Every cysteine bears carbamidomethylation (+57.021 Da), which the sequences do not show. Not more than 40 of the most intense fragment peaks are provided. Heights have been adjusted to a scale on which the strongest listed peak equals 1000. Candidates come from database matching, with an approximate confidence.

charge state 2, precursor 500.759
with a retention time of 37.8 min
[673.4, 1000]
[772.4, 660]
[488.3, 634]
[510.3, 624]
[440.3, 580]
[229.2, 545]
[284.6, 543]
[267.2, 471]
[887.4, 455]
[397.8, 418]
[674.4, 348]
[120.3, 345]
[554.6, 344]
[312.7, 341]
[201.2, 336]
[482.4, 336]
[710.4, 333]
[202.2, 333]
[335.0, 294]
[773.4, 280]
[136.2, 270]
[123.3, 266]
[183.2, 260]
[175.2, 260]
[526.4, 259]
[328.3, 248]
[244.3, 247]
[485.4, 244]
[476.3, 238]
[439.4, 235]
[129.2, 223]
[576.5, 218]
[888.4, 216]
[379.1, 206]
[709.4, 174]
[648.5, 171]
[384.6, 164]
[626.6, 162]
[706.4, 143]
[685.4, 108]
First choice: LDVYATYR [99%]
PTMs: none
Theoretical neutral mass: 999.5025 Da
Explained intensity: 40%
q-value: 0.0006
From protein: NDR1/HIN1-like protein 1 (NHL1, Q9SRN0)
Location: 91-98
Protein's organism: Arabidopsis thaliana
Peaks accounted for: 175.2 -> y(1), 439.4 -> y(3), 510.3 -> y(4), 673.4 -> y(5), 772.4 -> y(6), 887.4 -> y(7), 229.2 -> b(2), 328.3 -> b(3), 201.2 -> a(2), 136.2 -> imm. Y, 674.4 -> y(5) 13C, 773.4 -> y(6) 13C, 888.4 -> y(7) 13C

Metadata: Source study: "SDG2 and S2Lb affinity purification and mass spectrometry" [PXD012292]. Biological source: Arabidopsis thaliana. Affinity purification-mass spectrometry was used to identify proteins interacting with the Arabidopsis histone H3K4 methyltransferase SDG2 and the COMPASS-like subunit S2Lb. Immunoprecipitates from myc-SDG2 and S2Lb-GFP expressing seedlings were compared with wild-type seedling controls across biological replicates. Experimental condition: material: seedlings; time: 10 days old. Protein digestion was performed with trypsin. Measured on Orbitrap Fusion. Expect fragment mass errors of up to 0.5 m/z.